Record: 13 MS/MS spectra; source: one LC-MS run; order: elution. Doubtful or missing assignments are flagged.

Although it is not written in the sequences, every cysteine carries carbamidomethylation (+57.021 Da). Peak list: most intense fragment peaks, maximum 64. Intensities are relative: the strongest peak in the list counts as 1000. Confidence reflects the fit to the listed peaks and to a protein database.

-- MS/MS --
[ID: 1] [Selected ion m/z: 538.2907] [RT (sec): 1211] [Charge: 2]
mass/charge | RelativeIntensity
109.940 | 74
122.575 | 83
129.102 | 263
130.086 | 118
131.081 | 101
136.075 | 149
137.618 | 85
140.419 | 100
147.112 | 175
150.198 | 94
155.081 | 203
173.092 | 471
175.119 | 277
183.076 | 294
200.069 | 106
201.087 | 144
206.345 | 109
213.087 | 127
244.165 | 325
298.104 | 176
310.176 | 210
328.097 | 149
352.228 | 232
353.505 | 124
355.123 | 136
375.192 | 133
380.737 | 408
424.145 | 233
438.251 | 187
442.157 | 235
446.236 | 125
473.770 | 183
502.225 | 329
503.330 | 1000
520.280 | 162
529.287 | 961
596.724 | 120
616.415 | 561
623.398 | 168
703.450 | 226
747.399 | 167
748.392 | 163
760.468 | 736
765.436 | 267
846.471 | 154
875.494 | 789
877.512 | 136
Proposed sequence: EADGSISKIR 99%
Intensity explained: 60%
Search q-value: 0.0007
Marked peaks: a2 at 173.092, y1 at 175.119, b2-H2O at 183.076, b2 at 201.087, b3-H2O at 298.104, y6++ at 352.228, b4-H2O at 355.123, y7++ at 380.737, y8++ at 438.251, b5-H2O at 442.157, y9++ at 473.770, y4 at 503.330, p-H2O++ at 529.287, y5 at 616.415, y6 at 703.450, y7 at 760.468, y8 at 875.494

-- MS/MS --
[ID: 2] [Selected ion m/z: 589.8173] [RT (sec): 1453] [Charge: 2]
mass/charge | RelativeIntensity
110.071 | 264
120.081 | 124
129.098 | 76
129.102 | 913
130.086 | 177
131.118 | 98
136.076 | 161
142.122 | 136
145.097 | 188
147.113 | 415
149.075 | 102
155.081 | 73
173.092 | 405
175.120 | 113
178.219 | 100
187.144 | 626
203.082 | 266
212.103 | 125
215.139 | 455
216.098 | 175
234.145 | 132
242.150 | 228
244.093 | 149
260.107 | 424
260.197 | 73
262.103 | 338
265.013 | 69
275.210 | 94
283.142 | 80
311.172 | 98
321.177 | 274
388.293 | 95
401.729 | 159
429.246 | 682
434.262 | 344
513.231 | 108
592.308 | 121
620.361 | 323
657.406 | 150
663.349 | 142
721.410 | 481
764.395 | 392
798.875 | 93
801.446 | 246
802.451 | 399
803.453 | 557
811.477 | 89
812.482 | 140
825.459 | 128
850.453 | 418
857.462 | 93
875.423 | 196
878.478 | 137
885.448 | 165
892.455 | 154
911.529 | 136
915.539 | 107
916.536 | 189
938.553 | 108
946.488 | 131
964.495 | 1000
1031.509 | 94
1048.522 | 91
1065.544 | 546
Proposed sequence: ITNETSVLSSK 99%
Intensity explained: 42%
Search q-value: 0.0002
Marked peaks: y1-H2O at 129.102, y1-NH3 at 130.086, y1 at 147.113, a2 at 187.144, b2 at 215.139, y2 at 234.145, b3-H2O at 311.172, y3 at 321.177, y4 at 434.262, y6 at 620.361, y7 at 721.410, y8 at 850.453, y9-H2O at 946.488, y9 at 964.495, y10-NH3 at 1048.522, y10 at 1065.544
Looks chimeric with: TALQTAYPNAK, charge 2, m/z 589.31; its peaks: b2 at 173.092, y4 at 429.246, y5 at 592.308, y6 at 663.349, y7 at 764.395, y8 at 892.455

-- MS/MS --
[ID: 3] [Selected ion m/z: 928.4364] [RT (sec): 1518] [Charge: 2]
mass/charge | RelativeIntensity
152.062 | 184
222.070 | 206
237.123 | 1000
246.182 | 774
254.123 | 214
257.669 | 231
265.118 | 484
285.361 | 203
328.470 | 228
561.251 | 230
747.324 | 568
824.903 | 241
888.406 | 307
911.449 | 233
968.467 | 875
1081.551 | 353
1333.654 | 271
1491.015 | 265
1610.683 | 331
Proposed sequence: TYMQNHLGGYTQTDVK 90%
Intensity explained: 61%
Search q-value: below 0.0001
Marked peaks: a2 at 237.123, y2 at 246.182, b2 at 265.118, b7 at 888.406, y8 at 911.449, y9 at 968.467, y10 at 1081.551, b14 at 1610.683

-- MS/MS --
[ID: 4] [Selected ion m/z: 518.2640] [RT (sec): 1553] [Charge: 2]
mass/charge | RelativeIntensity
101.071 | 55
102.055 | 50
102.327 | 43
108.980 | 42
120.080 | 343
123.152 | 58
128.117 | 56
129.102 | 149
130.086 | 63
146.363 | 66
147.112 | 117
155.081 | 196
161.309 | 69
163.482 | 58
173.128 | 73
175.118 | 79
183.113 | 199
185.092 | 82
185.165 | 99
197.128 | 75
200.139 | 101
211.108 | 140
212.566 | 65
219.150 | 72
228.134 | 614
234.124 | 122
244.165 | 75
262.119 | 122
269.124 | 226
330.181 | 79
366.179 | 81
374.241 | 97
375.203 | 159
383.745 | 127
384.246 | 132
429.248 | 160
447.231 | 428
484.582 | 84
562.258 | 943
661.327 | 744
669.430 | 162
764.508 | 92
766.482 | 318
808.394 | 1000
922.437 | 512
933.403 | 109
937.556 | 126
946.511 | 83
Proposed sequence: INFVDSQGR 99%
Intensity explained: 60%
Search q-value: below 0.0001
Marked peaks: imm. Q at 101.071, imm. F at 120.080, y1 at 175.118, a2 at 200.139, b2-NH3 at 211.108, b2 at 228.134, int NF-CO at 234.124, int NF at 262.119, b3 at 375.203, y4 at 447.231, y5 at 562.258, y6 at 661.327, y7 at 808.394, y8 at 922.437

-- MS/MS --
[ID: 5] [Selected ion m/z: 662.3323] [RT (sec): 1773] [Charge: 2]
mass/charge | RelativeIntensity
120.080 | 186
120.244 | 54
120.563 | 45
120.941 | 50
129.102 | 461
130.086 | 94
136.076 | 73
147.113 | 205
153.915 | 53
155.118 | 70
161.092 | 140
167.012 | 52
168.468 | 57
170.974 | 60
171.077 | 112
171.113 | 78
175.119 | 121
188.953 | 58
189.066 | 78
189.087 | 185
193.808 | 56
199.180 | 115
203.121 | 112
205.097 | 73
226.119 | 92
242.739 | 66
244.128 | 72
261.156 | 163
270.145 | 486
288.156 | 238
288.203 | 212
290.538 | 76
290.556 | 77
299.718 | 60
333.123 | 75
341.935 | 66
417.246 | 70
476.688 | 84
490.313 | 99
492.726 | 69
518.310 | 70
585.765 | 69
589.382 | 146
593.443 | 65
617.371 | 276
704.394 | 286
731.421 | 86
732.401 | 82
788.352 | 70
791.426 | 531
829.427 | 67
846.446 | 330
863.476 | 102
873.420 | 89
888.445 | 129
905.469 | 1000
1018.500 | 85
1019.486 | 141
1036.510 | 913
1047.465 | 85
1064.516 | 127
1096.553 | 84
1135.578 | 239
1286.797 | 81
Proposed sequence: TSVMNSSSIELR 99%
Intensity explained: 51%
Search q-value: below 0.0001
Marked peaks: a2 at 161.092, b2-H2O at 171.077, y1 at 175.119, b2 at 189.087, b3-H2O at 270.145, b3 at 288.156, y2 at 288.203, int MNS at 333.123, y3 at 417.246, y6 at 704.394, y7 at 791.426, y8-NH3 at 888.445, y8 at 905.469, y9-H2O at 1018.500, y9-NH3 at 1019.486, y9 at 1036.510, y10 at 1135.578

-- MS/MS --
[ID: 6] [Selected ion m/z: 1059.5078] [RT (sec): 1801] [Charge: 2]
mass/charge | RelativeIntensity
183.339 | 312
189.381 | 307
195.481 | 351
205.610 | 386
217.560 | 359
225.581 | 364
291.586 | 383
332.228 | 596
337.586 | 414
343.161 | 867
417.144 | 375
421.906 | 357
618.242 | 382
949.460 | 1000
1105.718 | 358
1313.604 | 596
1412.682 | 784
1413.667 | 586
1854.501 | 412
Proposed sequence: SATTVM(+15.99)VVSGGYPEDFEKGK 60%
Marked peaks: y3 at 332.228, b4-H2O at 343.161, int PEDFE at 618.242, b10 at 949.460, y12 at 1313.604, y13 at 1412.682

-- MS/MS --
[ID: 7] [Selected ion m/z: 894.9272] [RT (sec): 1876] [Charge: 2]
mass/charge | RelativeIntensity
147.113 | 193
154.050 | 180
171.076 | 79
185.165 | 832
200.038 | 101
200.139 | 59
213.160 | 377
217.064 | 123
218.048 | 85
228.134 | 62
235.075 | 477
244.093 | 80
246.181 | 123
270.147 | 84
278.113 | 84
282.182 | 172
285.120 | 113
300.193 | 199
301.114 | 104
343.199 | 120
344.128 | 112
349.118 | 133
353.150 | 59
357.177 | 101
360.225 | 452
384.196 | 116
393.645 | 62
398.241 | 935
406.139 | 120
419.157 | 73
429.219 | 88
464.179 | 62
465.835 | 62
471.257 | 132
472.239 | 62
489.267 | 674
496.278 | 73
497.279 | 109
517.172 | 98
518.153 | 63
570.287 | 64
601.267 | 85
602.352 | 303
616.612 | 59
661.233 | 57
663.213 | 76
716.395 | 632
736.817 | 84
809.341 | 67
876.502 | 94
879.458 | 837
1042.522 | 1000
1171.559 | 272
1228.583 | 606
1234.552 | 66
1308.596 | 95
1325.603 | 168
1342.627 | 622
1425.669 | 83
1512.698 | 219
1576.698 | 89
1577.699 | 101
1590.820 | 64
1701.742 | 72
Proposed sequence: LVSM(+15.99)NGEYYNIENVK 99%
Intensity explained: 76%
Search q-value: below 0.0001
Marked peaks: y1 at 147.113, a2 at 185.165, int NI-CO at 200.139, b2 at 213.160, int SM(+15.99)-H2O at 217.064, int NI at 228.134, int SM(+15.99) at 235.075, int EN at 244.093, y2 at 246.181, int YN at 278.113, b3-H2O at 282.182, b3 at 300.193, int NGE at 301.114, y3-NH3 at 343.199, int SM(+15.99)N at 349.118, int NIE at 357.177, y3 at 360.225, int SM(+15.99)NG at 406.139, b4-H2O at 429.219, int NGEY at 464.179, y4-H2O at 471.257, y4-NH3 at 472.239, y4 at 489.267, b6-NH3 at 601.267, y5 at 602.352, y6 at 716.395, y12-NH3++ at 736.817, y7 at 879.458, y8 at 1042.522, y9 at 1171.559, y10 at 1228.583, y11-NH3 at 1325.603, y11 at 1342.627, y12-CH4SO at 1425.669, y13-CH4SO at 1512.698, y13 at 1576.698, y13 iso1 at 1577.699

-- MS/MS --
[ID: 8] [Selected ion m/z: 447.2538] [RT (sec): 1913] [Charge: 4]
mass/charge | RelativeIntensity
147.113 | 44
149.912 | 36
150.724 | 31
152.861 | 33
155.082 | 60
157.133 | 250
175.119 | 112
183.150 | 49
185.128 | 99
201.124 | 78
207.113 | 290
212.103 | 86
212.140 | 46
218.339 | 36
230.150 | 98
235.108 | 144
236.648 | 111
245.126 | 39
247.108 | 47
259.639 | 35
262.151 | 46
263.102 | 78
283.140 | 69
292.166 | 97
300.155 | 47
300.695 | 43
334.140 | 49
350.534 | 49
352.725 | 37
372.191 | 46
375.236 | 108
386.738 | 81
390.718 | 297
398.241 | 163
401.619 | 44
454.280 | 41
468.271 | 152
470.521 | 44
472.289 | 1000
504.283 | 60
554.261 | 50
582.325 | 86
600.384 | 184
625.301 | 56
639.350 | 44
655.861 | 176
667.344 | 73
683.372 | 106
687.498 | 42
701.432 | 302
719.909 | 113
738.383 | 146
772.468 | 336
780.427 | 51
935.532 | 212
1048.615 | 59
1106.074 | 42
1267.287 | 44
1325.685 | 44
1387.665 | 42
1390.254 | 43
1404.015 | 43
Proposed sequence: LAYKFDIYATKPLSR 99%
Intensity explained: 73%
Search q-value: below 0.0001
Marked peaks: a2 at 157.133, y1 at 175.119, b2 at 185.128, int LS at 201.124, int AY-CO at 207.113, int TK-H2O at 212.140, int TK at 230.150, int AY at 235.108, y4++ at 236.648, y2-NH3 at 245.126, y2 at 262.151, int FD at 263.102, int YK at 292.166, y5++ at 300.695, y3 at 375.236, y7++ at 386.738, int ATKP at 398.241, y4-H2O at 454.280, y8++ at 468.271, y4 at 472.289, int KFDI at 504.283, int YKFD at 554.261, y10++ at 582.325, y5 at 600.384, y11++ at 655.861, y6 at 701.432, y12++ at 719.909, b6 at 738.383, y7 at 772.468, y8 at 935.532, y9 at 1048.615

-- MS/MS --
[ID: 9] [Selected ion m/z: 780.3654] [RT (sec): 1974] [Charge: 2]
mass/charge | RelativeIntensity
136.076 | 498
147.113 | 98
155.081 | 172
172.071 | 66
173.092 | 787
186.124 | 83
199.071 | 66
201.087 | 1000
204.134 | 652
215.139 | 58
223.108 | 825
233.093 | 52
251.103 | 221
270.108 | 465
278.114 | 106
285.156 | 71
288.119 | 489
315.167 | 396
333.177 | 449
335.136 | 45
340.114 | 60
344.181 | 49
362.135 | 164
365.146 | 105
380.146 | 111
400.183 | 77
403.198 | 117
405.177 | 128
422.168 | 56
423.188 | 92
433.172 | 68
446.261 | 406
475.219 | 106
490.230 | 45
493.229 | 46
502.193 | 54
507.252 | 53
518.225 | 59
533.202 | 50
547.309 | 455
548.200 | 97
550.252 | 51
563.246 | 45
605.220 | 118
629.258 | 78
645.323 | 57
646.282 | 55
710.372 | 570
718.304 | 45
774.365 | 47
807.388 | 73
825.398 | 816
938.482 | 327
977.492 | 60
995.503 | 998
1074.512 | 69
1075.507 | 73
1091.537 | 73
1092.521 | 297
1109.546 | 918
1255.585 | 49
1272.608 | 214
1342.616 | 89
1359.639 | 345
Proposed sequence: AESYNGLDYTLEGK 99%
Intensity explained: 90%
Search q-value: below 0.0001
Marked peaks: imm. Y at 136.076, y1 at 147.113, int NG at 172.071, a2 at 173.092, y2-H2O at 186.124, b2 at 201.087, y2 at 204.134, int TL at 215.139, int SY-CO at 223.108, int SY-H2O at 233.093, int SY at 251.103, b3-H2O at 270.108, int YN at 278.114, int NGL at 285.156, b3 at 288.119, y3-H2O at 315.167, y3 at 333.177, int YNG at 335.136, int TLE at 344.181, int ESY-H2O at 362.135, int SYN at 365.146, int ESY at 380.146, int NGLD at 400.183, int SYNG at 422.168, b4-H2O at 433.172, y4 at 446.261, int LDYT at 493.229, y5 at 547.309, b5-NH3 at 548.200, b6-NH3 at 605.220, y6 at 710.372, b7-NH3 at 718.304, y7-H2O at 807.388, y7 at 825.398, y8 at 938.482, y9-H2O at 977.492, y9 at 995.503, y10-H2O at 1091.537, y10-NH3 at 1092.521, y10 at 1109.546, y11-NH3 at 1255.585, y11 at 1272.608, y12-NH3 at 1342.616, y12 at 1359.639

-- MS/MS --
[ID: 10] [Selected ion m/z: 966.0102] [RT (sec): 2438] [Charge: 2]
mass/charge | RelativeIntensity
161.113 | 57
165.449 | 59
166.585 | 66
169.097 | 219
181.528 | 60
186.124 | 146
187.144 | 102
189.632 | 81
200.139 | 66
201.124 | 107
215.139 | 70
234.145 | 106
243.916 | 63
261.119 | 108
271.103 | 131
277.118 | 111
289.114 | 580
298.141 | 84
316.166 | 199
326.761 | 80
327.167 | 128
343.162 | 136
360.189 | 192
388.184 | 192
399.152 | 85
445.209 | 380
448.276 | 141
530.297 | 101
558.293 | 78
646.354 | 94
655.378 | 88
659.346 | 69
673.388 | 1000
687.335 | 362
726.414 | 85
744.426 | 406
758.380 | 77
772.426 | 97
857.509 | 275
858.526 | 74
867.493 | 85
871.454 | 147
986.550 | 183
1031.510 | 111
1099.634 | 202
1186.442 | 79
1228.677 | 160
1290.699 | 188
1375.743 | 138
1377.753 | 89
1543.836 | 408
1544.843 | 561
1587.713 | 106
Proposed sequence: SSNVPAFELEIAPQTISK 99%
Intensity explained: 76%
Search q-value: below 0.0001
Marked peaks: int PA at 169.097, int TI-CO at 187.144, int IS at 201.124, int TI at 215.139, y2 at 234.145, a3 at 261.119, b3-H2O at 271.103, int FE at 277.118, b3 at 289.114, int PAF at 316.166, int PQT at 327.167, a4 at 360.189, b4 at 388.184, int PAFE at 445.209, y4 at 448.276, int PAFEL at 558.293, y6-H2O at 655.378, y6 at 673.388, int PAFELE at 687.335, y7-H2O at 726.414, y7 at 744.426, y14++ at 772.426, y8 at 857.509, y9 at 986.550, y10 at 1099.634, y11 at 1228.677, y12 at 1375.743, y14 at 1543.836, y14 iso1 at 1544.843

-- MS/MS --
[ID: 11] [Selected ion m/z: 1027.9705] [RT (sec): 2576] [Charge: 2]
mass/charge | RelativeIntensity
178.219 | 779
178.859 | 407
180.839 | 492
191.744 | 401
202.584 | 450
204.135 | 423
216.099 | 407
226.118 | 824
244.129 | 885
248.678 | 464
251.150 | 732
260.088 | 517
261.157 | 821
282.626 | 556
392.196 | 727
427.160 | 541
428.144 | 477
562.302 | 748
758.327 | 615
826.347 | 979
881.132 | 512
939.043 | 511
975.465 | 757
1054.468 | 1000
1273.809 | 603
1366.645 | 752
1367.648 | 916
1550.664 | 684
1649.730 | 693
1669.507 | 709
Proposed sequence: SDGANMLHLDYFEGLMNK 90%
Intensity explained: 50%
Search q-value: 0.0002
Marked peaks: y2-NH3 at 244.129, int LH at 251.150, b3 at 260.088, y2 at 261.157, y3 at 392.196, b5-H2O at 427.160, b5-NH3 at 428.144, y5 at 562.302, b8 at 826.347, b10 at 1054.468, y11 at 1366.645, y11 iso1 at 1367.648, b14 at 1550.664

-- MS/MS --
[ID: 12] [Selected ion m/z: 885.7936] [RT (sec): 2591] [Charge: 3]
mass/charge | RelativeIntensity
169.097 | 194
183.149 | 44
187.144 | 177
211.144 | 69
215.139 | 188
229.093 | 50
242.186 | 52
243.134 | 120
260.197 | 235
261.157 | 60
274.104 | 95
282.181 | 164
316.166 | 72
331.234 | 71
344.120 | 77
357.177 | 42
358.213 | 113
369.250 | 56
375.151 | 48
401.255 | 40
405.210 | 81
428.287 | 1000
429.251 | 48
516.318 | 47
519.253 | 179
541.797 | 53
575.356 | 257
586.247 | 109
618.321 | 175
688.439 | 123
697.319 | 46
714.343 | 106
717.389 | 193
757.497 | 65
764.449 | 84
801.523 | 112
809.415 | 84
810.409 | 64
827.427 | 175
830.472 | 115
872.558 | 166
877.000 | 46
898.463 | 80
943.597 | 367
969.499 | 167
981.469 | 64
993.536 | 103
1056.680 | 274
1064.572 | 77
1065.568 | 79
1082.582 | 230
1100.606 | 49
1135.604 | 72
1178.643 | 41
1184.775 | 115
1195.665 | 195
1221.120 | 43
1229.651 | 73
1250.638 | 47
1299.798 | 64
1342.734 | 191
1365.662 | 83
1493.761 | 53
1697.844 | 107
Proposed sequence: ITGDTPLFIGFKDDAAYIVVNGSNK 99%
Intensity explained: 29%
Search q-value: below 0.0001
Marked peaks: a2 at 187.144, b2 at 215.139, y2 at 261.157, int TGD at 274.104, int PLF at 358.213, int TGDT at 375.151, y4 at 405.210, y5 at 519.253, y6 at 618.321, y7 at 717.389, b8-H2O at 827.427, y8 at 830.472, y9 at 993.536, y10 at 1064.572, y10 iso1 at 1065.568, y11 at 1135.604, y23++ at 1221.120, y12 at 1250.638, y13 at 1365.662, y14 at 1493.761, y16 at 1697.844
Looks chimeric with: IENNDKLAALLFPALK, charge 2, m/z 885.51; its peaks: b2 at 243.134, y2 at 260.197, y3 at 331.234, b3 at 357.177, y4 at 428.287, y5 at 575.356, b5 at 586.247, y6 at 688.439, b6 at 714.343, y7 at 801.523, y8 at 872.558, b8 at 898.463, y9 at 943.597, b9 at 969.499, y10 at 1056.680, b10 at 1082.582, y11 at 1184.775, b11 at 1195.665, y12 at 1299.798, b12 at 1342.734

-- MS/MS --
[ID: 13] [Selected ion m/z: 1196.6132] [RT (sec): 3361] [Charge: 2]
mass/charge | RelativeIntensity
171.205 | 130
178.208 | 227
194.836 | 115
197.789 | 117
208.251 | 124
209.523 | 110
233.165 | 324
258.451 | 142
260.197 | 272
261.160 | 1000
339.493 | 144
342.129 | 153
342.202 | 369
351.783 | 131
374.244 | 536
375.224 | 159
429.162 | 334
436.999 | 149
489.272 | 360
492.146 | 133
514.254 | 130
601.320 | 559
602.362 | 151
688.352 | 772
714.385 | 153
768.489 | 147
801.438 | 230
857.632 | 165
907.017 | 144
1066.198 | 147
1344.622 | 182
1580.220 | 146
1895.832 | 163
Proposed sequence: LFLIDLFEDENELISPEDIK 90%
Intensity explained: 62%
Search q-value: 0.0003
Marked peaks: a2 at 233.165, y2 at 260.197, b2 at 261.160, int PED at 342.129, int LID at 342.202, b3 at 374.244, y3 at 375.224, int SPED at 429.162, int FLID at 489.272, y5 at 601.320, y6 at 688.352, y7 at 801.438

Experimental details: The material is from Flavobacterium johnsoniae UW101. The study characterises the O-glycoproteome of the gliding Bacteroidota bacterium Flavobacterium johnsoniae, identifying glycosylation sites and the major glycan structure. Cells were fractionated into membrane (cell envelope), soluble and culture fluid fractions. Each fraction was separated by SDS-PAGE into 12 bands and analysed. Experimental condition: strain: UW101; extract: SDS-PAGE gel bands, trypsin digest. Proteins were subjected to digestion with trypsin. Measured on Orbitrap Fusion Lumos.